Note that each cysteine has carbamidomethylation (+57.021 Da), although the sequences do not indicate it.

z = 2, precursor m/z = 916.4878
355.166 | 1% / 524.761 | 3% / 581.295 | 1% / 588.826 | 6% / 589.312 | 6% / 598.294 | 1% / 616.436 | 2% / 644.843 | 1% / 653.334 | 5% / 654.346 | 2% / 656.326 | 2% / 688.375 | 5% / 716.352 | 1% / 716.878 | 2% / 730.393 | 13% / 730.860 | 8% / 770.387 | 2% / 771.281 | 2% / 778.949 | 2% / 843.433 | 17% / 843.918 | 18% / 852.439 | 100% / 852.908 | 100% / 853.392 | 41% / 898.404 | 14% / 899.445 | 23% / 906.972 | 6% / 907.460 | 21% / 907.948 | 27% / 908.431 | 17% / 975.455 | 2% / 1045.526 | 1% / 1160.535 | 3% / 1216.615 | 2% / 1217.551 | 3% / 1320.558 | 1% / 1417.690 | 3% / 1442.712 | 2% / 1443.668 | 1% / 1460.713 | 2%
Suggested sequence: GQVLEEYRLQSRPEK
Confidence: 90%
Runners-up: none
PTMs: none
Monoisotopic mass: 1830.9588 Da
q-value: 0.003
Order not shown by the fragments: G1-E5, Y7-R8, L9-Q10, S11-R12, P13-E14
Annotated peaks:
mz,ion
588.83,y9^2+
644.84,y10-17^2+
653.33,y10^2+
656.33,b6
730.39,b12^2+
770.39,b13-17^2+
843.43,b14^2+
907.46,precursor-18^2+
907.95,precursor-17^2+
975.46,b8
1216.62,b10
1417.69,y11-17
1442.71,b12-17

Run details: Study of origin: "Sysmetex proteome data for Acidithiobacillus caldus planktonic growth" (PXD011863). Sample origin: Acidithiobacillus caldus. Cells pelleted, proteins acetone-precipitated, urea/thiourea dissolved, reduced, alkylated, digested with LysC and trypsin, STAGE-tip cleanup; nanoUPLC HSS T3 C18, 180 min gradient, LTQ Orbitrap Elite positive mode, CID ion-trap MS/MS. The sample: material: planktonic cells. Protease used: trypsin. Instrument | LTQ Orbitrap Elite. The software merged each recognised isotope cluster into one peak at charge 1.